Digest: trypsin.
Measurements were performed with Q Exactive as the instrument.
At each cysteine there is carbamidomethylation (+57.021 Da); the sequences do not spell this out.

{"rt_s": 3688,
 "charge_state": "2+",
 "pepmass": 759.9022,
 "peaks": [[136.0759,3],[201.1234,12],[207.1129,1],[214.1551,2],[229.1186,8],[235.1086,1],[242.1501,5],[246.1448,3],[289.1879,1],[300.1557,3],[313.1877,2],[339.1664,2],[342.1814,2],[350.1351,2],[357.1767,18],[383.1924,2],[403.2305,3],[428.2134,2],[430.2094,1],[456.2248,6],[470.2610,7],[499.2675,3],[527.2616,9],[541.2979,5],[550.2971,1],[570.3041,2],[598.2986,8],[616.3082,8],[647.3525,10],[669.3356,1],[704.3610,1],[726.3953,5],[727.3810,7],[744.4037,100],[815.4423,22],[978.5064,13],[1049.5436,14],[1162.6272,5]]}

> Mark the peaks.
- 744.4037: y7
- 815.4423: y8
- 357.1767: b3
- 1049.5436: y10
- 978.5064: y9
- 201.1234: a2
- 647.3525: y6
- 527.2616: int. PPFNA
- 598.2986: int. PPFNAA
- 229.1186: b2
- 727.3810: y7-NH3
- 470.2610: b4
- 456.2248: int. PPFN
- 1162.6272: y11
- 242.1501: int. LQ
- 541.2979: b5
- 136.0759: Imm-Y
- 403.2305: y4
- 313.1877: int. QLA
- 214.1551: int. LQ-CO
- 339.1664: b3-H2O
- 342.1814: int. PPF
- 550.2971: y5
- 235.1086: int. AY
- 430.2094: int. PFNA
- 207.1129: int. AY-CO
- 289.1879: y3
- 704.3610: b6

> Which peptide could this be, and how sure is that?
DLQLAYAPPFNAAK (confident, 99%)

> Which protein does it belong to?
Pyridine nucleotide-disulfide oxidoreductase (FUT82_17000, A0A0B7GSM5, Treponema phagedenis), residues 415 to 428.

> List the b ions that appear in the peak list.
b2, b3, b4, b5 and b6.